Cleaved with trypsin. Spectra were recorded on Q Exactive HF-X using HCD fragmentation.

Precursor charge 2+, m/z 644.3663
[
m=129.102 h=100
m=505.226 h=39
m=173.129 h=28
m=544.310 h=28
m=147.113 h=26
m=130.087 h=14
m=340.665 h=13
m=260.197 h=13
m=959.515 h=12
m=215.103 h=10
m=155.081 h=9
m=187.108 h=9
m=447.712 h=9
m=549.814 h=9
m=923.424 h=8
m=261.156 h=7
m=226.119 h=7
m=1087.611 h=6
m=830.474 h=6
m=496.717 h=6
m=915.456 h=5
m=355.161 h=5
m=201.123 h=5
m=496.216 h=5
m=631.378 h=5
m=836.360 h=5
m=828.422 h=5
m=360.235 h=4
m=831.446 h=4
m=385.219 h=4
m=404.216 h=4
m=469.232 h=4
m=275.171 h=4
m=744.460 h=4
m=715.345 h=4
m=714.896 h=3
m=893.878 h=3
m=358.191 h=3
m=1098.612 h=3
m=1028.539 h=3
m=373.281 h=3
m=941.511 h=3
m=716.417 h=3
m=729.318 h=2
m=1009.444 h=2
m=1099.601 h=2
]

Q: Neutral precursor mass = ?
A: Mass (neutral) 1286.718 Da, computed as (m/z − 1.00728) × 2.

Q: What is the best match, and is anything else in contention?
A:
  SIKENSNAAIIK, probability 0.99

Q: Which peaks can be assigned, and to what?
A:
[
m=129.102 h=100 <y1-H2O>
m=505.226 h=39 <?>
m=173.129 h=28 <a2>
m=544.310 h=28 <y10(2+)>
m=147.113 h=26 <y1>
m=130.087 h=14 <y1-NH3>
m=340.665 h=13 <?>
m=260.197 h=13 <y2>
m=959.515 h=12 <y9>
m=215.103 h=10 <?>
m=155.081 h=9 <?>
m=187.108 h=9 <?>
m=447.712 h=9 <?>
m=549.814 h=9 <?>
m=923.424 h=8 <?>
m=261.156 h=7 <?>
m=226.119 h=7 <?>
m=1087.611 h=6 <y10>
m=830.474 h=6 <y8>
m=496.717 h=6 <?>
m=915.456 h=5 <b9>
m=355.161 h=5 <?>
m=201.123 h=5 <b2>
m=496.216 h=5 <?>
m=631.378 h=5 <?>
m=836.360 h=5 <?>
m=828.422 h=5 <?>
m=360.235 h=4 <?>
m=831.446 h=4 <?>
m=385.219 h=4 <?>
m=404.216 h=4 <?>
m=469.232 h=4 <?>
m=275.171 h=4 <?>
m=744.460 h=4 <?>
m=715.345 h=4 <?>
m=714.896 h=3 <?>
m=893.878 h=3 <?>
m=358.191 h=3 <?>
m=1098.612 h=3 <?>
m=1028.539 h=3 <b10>
m=373.281 h=3 <y3>
m=941.511 h=3 <y9-H2O>
m=716.417 h=3 <?>
m=729.318 h=2 <?>
m=1009.444 h=2 <?>
m=1099.601 h=2 <?>
]

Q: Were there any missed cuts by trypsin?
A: It contains 1, located after K3.

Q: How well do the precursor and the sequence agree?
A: Calculated m/z 644.3670 implies an error of -1.1 ppm.

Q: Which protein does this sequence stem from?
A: General transcription factor IIH subunit 1 (Gtf2h1, Q9DBA9), residues 293 to 304.